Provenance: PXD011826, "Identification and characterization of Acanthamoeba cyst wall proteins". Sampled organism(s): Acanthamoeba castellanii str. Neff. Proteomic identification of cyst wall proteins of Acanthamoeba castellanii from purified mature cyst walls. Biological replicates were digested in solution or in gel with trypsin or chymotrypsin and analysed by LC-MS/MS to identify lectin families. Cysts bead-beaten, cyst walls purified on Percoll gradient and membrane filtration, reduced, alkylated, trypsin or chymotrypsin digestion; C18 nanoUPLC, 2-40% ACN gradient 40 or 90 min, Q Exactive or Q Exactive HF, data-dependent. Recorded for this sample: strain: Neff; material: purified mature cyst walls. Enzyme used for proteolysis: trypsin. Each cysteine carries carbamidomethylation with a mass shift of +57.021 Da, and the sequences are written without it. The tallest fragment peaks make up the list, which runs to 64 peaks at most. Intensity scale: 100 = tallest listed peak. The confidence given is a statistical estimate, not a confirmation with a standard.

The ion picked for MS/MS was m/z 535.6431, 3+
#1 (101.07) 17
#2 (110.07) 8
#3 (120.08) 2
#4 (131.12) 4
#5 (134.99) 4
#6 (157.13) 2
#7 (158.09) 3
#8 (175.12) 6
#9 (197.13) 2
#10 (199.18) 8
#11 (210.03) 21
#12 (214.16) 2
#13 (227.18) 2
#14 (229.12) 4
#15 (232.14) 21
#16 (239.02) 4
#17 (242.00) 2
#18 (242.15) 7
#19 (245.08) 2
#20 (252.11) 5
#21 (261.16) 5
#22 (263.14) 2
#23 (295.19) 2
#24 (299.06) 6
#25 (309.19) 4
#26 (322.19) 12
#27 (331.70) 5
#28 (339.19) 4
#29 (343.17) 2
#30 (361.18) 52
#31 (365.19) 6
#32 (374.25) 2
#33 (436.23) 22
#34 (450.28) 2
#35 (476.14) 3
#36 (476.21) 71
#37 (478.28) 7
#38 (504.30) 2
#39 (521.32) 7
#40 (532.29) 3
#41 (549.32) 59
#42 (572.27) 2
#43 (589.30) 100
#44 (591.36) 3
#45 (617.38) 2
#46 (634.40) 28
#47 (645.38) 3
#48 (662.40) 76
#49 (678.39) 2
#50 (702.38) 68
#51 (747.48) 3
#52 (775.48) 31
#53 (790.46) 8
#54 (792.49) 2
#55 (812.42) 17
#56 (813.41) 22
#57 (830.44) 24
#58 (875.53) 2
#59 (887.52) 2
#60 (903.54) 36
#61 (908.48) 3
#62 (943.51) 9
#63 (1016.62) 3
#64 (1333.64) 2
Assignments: 175.12 y1; 232.14 y2; 361.18 y3; 476.21 y4; 589.30 y5; 702.38 y6; 830.44 y7; 943.51 y8; 322.19 b3; 436.23 b4; 549.32 b5; 662.40 b6; 331.70 b6^2+; 775.48 b7; 903.54 b8; 1016.62 b9; 158.09 y1-17; 343.17 y3-18; 572.27 y5-17; 812.42 y7-18; 813.41 y7-17; 532.29 b5-17; 645.38 b6-17; 678.39 b12-18^2+; 157.13 a2; 521.32 a5; 634.40 a6; 199.18 int IL-28; 214.16 int LQ-28; 227.18 int IL; 229.12 int LD; 242.15 int LQ; 245.08 int DE; 252.11 int HN; 365.19 int IHN; 478.28 int IHNI; 101.07 imm Q; 110.07 imm H
Proposed peptides:
- AIHNILLQILDEGR, almost certain
Mods: none | Protein's organism: Acanthamoeba castellanii | Precursor neutral mass: 1603.907 Da